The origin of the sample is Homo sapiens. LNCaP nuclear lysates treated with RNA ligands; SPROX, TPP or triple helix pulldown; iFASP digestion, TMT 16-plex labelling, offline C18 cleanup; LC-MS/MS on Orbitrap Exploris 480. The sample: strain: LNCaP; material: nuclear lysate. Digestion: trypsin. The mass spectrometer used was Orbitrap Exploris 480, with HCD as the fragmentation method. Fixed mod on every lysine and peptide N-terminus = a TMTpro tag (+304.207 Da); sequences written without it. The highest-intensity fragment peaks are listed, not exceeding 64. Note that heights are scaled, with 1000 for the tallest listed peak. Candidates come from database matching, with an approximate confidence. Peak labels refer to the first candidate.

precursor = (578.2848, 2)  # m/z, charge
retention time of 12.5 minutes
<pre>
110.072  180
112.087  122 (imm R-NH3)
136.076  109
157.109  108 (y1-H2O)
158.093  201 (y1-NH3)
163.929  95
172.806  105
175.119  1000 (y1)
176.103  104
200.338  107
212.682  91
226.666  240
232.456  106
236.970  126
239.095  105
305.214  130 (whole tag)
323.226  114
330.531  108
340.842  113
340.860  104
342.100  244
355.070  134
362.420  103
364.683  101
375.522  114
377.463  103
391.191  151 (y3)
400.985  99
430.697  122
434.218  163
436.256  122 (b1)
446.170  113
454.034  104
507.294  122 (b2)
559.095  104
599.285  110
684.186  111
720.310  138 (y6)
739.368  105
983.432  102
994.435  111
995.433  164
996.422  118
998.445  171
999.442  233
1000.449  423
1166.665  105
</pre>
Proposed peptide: MAEESER
Probability: 80%
Competing matches: none in contention
Precursor neutral mass: 1154.555 Da